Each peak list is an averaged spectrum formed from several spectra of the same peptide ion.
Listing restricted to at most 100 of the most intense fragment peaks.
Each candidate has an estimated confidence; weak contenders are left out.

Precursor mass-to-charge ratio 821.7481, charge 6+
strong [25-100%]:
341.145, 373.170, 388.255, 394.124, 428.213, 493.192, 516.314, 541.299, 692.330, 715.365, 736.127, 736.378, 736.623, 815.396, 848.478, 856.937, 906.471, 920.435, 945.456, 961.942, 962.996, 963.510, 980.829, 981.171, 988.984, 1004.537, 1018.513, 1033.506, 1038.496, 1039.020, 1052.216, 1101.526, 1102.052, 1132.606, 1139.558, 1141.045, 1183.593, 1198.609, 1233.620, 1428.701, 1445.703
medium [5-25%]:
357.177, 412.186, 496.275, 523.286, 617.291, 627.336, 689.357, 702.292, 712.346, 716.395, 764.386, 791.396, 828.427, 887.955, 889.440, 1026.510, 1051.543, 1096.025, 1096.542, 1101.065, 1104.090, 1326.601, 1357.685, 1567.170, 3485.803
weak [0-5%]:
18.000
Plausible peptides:
  DKYGLDVELVTFNDYVLPNEALSKGDIDAN(deam)AFQHKPYLDQQLK (35%)
  DKYGLDVELVTFN(deam)DYVLPNEALSKGDIDANAFQHKPYLDQQLK (25%)
  DKYGLDVELVTFNDYVLPN(deam)EALSKGDIDANAFQHKPYLDQQLK (25%)
From protein: D-methionine-binding lipoprotein MetQ (metQ, P28635)
Protein's organism: Escherichia coli
Peak assignments, taking the likeliest candidate: 341.145 (int(PNE)) | 357.177 (int(LDQ)) | 388.255 (y3) | 412.186 (int(PNEA)) | 428.213 (int(NEAL)) | 516.314 (y4) | 617.291 (int(PYLDQ)) | 692.330 (b6) | 764.386 (y12-NH3(2+)) | 791.396 (b7) | 856.937 (y14-H2O(2+)) | 920.435 (b8) | 981.171 (y26(3+)) | 1004.537 (y8) | 1033.506 (b9) | 1101.526 (y19(2+)) | 1132.606 (b10) | 1198.609 (b21(2+)) | 1233.620 (b11)

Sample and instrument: Organism of origin: Escherichia coli. For these spectra the fragmentation method was HCD.